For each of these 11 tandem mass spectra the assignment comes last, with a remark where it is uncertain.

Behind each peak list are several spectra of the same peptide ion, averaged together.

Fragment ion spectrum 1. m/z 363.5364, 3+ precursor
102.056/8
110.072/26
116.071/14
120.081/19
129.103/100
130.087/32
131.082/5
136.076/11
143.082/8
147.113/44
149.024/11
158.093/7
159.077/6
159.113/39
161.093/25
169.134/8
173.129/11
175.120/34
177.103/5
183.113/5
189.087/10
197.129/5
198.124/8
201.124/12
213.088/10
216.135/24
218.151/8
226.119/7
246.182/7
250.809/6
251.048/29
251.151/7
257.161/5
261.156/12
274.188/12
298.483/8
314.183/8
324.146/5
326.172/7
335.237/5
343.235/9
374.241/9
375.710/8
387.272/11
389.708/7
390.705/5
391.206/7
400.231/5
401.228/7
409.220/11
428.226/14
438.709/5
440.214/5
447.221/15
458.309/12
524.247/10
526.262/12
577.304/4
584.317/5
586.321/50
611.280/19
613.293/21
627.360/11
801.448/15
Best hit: TSVSKPDINK
Confidence in the match: secure
Monoisotopic mass: 1087.5873 Da; Intensity explained: 36%
Peak assignments:
y1	147.113
y2	261.156
y2^2	131.082
y3	374.241
y5	586.321
y7	801.448
y7^2	401.228
b2	189.087
y1-H2O	129.103
y1-NH3	130.087
a2	161.093
int PDI	326.172
int PDIN	440.214

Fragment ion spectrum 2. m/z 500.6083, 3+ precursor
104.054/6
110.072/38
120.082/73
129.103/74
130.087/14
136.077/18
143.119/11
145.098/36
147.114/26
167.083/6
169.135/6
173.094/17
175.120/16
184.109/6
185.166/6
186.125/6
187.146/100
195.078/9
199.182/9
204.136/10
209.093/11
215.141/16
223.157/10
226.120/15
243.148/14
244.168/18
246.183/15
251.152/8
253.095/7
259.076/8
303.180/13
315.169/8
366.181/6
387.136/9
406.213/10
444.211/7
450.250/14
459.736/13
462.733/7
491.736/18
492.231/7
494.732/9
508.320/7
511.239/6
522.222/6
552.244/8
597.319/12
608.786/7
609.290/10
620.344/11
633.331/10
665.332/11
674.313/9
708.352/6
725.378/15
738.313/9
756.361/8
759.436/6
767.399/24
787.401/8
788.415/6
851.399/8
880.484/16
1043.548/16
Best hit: TINKYLGSDYVVK
Confidence in the match: secure
Monoisotopic mass: 1498.8031 Da; Intensity explained: 37%
Peak assignments:
y1	147.114
y2	246.183
y4	508.320
y7	767.399
y8	880.484
y9	1043.548
b2	215.141
b5	620.344
y1-H2O	129.103
y1-NH3	130.087
a2	187.146
int NKY	406.213
imm Y	136.077

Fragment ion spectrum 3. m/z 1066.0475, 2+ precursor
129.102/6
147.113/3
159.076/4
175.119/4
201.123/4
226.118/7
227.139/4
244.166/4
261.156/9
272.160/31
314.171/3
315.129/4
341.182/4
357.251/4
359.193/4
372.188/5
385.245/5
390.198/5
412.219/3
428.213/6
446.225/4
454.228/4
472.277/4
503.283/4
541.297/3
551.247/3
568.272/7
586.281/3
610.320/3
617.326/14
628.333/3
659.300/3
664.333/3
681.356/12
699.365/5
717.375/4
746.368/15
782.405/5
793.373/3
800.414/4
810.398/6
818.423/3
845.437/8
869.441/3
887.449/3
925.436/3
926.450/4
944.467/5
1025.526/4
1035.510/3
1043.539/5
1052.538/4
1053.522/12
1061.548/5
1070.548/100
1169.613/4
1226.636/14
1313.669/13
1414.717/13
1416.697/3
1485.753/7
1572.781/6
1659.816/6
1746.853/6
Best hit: TGLLSSSATSGVPQVENLENK
Confidence in the match: secure
Monoisotopic mass: 2130.0804 Da; Intensity explained: 83%
Peak assignments:
y1	147.113
y2	261.156
y3	390.198
y4	503.283
y5	617.326
y6	746.368
y7	845.437
y9	1070.548
y10	1169.613
y11	1226.636
y12	1313.669
y13	1414.717
y14	1485.753
y15	1572.781
y16	1659.816
y17	1746.853
b2	159.076
b3	272.160
b4	385.245
b5	472.277
b8	717.375
b9	818.423
b12	1061.548
y1-H2O	129.102
y3-H2O	372.188
y9-H2O	1052.538
y9-NH3	1053.522
b6-H2O	541.297
b7-H2O	628.333
b8-H2O	699.365
b9-H2O	800.414
b10-H2O	887.449
b11-H2O	944.467
b12-H2O	1043.539
a3	244.166
a4	357.251
int LS	201.123
int PQ	226.118
int SGVP	341.182
int PQVE	454.228
int PQVEN	568.272
int PQVENL	681.356

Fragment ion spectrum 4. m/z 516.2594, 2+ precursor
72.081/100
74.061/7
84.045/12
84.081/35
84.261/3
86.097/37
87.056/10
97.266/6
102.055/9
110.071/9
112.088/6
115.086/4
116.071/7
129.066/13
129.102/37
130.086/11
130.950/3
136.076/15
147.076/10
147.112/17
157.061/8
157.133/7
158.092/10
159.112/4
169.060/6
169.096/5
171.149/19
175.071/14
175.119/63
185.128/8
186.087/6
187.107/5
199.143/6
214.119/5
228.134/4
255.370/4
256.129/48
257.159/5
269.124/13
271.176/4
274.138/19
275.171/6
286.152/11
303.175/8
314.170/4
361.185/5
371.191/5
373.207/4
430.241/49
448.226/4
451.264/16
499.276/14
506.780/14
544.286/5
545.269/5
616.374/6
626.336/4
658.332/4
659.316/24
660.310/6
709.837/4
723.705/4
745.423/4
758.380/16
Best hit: SSVVNN[+0.9840]PTGR
Confidence in the match: uncertain
Alternative assignments: SSVVN[+0.9840]NPTGR (uncertain)
The site of the modification is ambiguous.
Peak assignments under the best match:
y1	175.119
y4	430.241
y5	545.269
y6	659.316
y7	758.380
b2	175.071
b3	274.138
b4	373.207
y1-NH3	158.092
b2-H2O	157.061
b3-H2O	256.129
a2	147.076
int SV-CO	159.112
int SV-H2O	169.096
int VV-CO	171.149
int SV	187.107
int VV	199.143
int VN	214.119
imm V	72.081
imm T	74.061
imm N	87.056
imm R-NH3	112.088
y6 iso1	660.310

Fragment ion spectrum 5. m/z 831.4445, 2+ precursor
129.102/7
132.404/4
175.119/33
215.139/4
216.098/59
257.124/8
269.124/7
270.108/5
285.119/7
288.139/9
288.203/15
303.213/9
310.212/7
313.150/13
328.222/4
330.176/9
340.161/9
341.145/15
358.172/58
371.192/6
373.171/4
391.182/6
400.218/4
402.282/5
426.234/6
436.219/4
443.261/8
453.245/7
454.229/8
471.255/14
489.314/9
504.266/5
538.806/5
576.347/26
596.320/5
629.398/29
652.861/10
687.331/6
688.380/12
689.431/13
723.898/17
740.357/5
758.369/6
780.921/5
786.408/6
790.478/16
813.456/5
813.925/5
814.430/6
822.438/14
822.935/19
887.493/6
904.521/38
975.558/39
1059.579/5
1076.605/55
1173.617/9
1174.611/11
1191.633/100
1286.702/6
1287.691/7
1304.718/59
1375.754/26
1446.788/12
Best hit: TNAALDTANTISSVKR
Confidence in the match: secure
Monoisotopic mass: 1660.8744 Da; Intensity explained: 84%
Peak assignments:
y1	175.119
y2	303.213
y3	402.282
y4	489.314
y5	576.347
y6	689.431
y7	790.478
y8	904.521
y9	975.558
y10	1076.605
y10^2	538.806
y11	1191.633
y11^2	596.320
y12	1304.718
y12^2	652.861
y13	1375.754
y13^2	688.380
y14	1446.788
y14^2	723.898
y15^2	780.921
b2	216.098
b4	358.172
b5	471.255
b7	687.331
b8	758.369
y8-NH3	887.493
y10-NH3	1059.579
y11-NH3	1174.611
y12-H2O	1286.702
y12-NH3	1287.691
b3-H2O	269.124
b3-NH3	270.108
b4-H2O	340.161
b4-NH3	341.145
b5-H2O	453.245
b5-NH3	454.229
b8-H2O	740.357
a4	330.176
a5	443.261
parent-H2O^2	822.438
parent-NH3^2	822.935
int TI	215.139
int NAA	257.124
int AALD	371.192
int ANTI	400.218

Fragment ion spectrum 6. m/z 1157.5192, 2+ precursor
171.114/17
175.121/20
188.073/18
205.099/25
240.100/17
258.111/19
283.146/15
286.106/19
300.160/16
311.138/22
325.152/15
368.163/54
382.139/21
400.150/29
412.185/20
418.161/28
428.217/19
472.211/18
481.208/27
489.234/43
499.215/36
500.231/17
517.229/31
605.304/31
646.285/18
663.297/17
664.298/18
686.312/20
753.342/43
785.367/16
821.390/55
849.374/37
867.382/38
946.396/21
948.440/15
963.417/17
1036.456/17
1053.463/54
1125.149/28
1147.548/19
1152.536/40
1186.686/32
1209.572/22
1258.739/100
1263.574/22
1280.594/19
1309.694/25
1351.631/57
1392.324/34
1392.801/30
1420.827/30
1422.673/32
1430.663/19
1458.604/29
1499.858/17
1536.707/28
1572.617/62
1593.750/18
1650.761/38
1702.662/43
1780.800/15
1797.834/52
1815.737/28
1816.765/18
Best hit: SSEGGVFNNAAQVWNHTFYW
Confidence in the match: secure
Monoisotopic mass: 2313.0239 Da; Intensity explained: 50%
Peak assignments:
y1	205.099
y2	368.163
y5	753.342
y6	867.382
y7	1053.463
y8	1152.536
y9	1280.594
y10	1351.631
y11	1422.673
y12	1536.707
y13	1650.761
y14	1797.834
b5	418.161
b6	517.229
b7	664.298
b10	963.417
y6-H2O	849.374
y9-NH3	1263.574
y14-NH3	1780.800
b3-H2O	286.106
b5-H2O	400.150
b6-H2O	499.215
b7-H2O	646.285
b10-NH3	946.396
b14-NH3	1430.663
a6	489.234
int FY-CO	283.146
int FY	311.138
int TFY	412.185
int NHTF	500.231

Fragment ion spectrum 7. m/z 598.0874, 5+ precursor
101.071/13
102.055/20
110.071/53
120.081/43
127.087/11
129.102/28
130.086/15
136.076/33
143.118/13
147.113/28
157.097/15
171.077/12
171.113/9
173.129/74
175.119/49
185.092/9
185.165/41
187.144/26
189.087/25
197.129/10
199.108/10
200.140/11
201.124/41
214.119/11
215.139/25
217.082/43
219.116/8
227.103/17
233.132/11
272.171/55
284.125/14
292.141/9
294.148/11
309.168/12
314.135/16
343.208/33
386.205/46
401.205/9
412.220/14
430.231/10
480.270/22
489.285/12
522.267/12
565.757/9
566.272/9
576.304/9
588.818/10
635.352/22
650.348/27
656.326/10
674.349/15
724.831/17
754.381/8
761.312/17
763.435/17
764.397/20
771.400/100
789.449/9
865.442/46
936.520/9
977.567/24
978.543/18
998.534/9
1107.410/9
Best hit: TVATGPEIEDDYHNFDALNIPGHHPAR
Confidence in the match: probable
Monoisotopic mass: 2985.4005 Da; Intensity explained: 48%
Peak assignments:
y1	175.119
y3	343.208
y4	480.270
y5^2	309.168
y6	674.349
y7	771.400
y7^2	386.205
y9	998.534
b2	201.124
b5	430.231
b7	656.326
y7-NH3	754.381
b5-H2O	412.220
a2	173.129
int VA-CO	143.118
int VA	171.113
int PE-CO	199.108
int PE	227.103
int GPE	284.125
int PGH	292.141
imm E	102.055
imm H	110.071
imm F	120.081
imm Y	136.076

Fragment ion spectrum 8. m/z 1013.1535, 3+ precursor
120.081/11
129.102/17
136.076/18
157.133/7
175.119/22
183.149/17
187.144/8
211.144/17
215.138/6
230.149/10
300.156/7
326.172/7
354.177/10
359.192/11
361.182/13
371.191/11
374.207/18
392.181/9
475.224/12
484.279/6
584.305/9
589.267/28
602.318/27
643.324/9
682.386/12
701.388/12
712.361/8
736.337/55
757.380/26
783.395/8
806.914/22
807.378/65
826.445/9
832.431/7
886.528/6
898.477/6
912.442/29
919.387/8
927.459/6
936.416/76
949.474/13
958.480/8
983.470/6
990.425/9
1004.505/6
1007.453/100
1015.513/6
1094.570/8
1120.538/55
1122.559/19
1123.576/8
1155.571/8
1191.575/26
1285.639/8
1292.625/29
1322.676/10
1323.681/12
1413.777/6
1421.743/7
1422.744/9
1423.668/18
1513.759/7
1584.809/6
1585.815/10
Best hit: TKEPGAQAEPLYLDVMTALAEAFN[+0.9840]N[+0.9840]GER
Confidence in the match: probable
Monoisotopic mass: 3036.4386 Da; Intensity explained: 31%
Peak assignments:
y1	175.119
y3	361.182
b2	230.149
b3	359.192
b6	584.305
b7	712.361
b8	783.395
b9	912.442
b12	1285.639
b12^2	643.324
b14	1513.759
b14^2	757.380
b15^2	806.914
b18^2	958.480
b18-H2O^2	949.474
b27-NH3^2	1423.668
int PGAQ	354.177
int PLY	374.207
int YLD	392.181
int PLYLD	602.318
int PLYLDV	701.388
imm F	120.081
imm Y	136.076

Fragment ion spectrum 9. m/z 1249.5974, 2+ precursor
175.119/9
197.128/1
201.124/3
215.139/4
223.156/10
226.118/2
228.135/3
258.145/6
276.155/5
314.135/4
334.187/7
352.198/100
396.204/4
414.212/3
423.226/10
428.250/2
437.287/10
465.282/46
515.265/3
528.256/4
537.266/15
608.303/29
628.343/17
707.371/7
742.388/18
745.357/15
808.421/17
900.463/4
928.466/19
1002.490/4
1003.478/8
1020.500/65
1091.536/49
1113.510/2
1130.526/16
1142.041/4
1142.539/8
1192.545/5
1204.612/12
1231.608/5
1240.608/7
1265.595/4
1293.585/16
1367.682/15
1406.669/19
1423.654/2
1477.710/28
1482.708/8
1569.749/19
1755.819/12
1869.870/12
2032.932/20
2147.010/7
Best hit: TLHIYN[+0.9840]WSDYIAPDTVANFEK
Confidence in the match: secure
Monoisotopic mass: 2497.1802 Da; Intensity explained: 68%
Peak assignments:
y2	276.155
y3	423.226
y4	537.266
y5	608.303
y6	707.371
y7	808.421
y9	1020.500
y10	1091.536
y11	1204.612
y12	1367.682
y13	1482.708
y14	1569.749
y15	1755.819
y18	2147.010
y19^2	1142.539
b2	215.139
b3	352.198
b4	465.282
b5	628.343
y2-H2O	258.145
y9-H2O	1002.490
y9-NH3	1003.478
b2-H2O	197.128
b3-H2O	334.187
b9-H2O	1113.510
a4	437.287
int TV	201.124
int PDT	314.135
int HIY	414.212

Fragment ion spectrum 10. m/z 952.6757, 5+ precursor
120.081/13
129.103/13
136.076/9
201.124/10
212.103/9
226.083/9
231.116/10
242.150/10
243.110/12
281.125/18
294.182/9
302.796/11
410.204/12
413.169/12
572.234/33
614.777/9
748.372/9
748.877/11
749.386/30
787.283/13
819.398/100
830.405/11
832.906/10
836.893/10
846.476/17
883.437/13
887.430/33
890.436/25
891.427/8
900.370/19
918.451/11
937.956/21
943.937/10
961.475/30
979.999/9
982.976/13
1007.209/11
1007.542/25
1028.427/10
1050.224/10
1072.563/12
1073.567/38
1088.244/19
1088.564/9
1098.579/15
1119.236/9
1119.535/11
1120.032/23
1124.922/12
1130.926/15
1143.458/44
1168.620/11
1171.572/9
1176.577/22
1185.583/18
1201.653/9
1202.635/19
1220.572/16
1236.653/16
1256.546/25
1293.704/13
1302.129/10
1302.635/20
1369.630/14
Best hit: TVHC[+57.0215]C[+57.0215]ELQDILQN[+0.9840]QYSALITNIGKGDHTTFVKPNIPATGEFK
Confidence in the match: uncertain
Alternative assignments: TVHC[+57.0215]C[+57.0215]ELQDILQNQYSALITN[+0.9840]IGKGDHTTFVKPNIPATGEFK (outside chance)
The site of the modification is ambiguous.
Peak assignments under the best match:
y2	294.182
y7	749.386
y10	1073.567
y11	1201.653
y18^2	979.999
y20^2	1072.563
y23^2	1236.653
y28^3	1007.209
y30^3	1088.244
y31^3	1130.926
y32^3	1168.620
b2	201.124
b6	787.283
b7	900.370
b8	1028.427
b9	1143.458
b9^2	572.234
b10	1256.546
b11	1369.630
y1-H2O	129.103
imm F	120.081
imm Y	136.076
y28^3 iso1	1007.542
y30^3 iso1	1088.564

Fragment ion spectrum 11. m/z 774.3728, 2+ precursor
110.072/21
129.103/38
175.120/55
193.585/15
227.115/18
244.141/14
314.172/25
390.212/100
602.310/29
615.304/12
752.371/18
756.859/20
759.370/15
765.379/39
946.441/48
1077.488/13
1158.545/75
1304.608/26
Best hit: SRGGLMPTWGDSQR
Confidence in the match: probable
Monoisotopic mass: 1546.7311 Da; Intensity explained: 72%
Peak assignments:
y1	175.120
y3	390.212
y8	946.441
y9	1077.488
y12	1304.608
b2	244.141
b6	602.310
b11	1158.545
b2-NH3	227.115
parent-H2O^2	765.379

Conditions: Species of origin: Escherichia coli. Fragmentation | HCD.